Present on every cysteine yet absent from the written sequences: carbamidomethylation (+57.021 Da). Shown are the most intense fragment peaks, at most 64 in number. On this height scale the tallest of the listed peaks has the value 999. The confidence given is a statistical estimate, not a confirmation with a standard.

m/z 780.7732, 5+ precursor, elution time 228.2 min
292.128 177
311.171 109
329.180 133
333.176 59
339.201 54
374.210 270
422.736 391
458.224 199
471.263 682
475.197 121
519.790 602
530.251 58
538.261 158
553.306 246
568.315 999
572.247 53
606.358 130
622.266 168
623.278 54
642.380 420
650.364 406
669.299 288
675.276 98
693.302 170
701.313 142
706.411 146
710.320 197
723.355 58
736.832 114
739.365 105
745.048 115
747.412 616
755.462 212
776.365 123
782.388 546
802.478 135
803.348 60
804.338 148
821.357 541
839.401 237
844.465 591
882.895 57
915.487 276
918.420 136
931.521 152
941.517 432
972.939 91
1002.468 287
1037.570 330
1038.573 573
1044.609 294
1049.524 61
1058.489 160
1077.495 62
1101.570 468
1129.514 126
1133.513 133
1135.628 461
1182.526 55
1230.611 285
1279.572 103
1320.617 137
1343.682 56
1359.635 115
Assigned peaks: y5 at 553.306; y6 at 650.364; y7 at 747.412; y7(2+) at 374.210; y8 at 844.465; y8(2+) at 422.736; y9 at 941.517; y9(2+) at 471.263; y10 at 1038.573; y10(2+) at 519.790; y11 at 1135.628; y11(2+) at 568.315; b4 at 475.197; b5 at 622.266; b6 at 693.302; b7 at 821.357; b8 at 918.420; b7-H2O at 803.348; b7-NH3 at 804.338; internal-YQ at 292.128; internal-PPGATN at 538.261; internal-PGATNM at 572.247
Top hit: MSQQFAQPPGATNMIGYMGQTAYQYPPPPPPPPPSR
Reliability: very likely
Modifications: none | Calculated mass: 3898.8270 Da | Matched intensity: 53% | Cleavages seen: 12 of 35 | Neutral mass: 3898.830 Da

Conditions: The sample was obtained from Homo sapiens. Fragment ions were generated by HCD.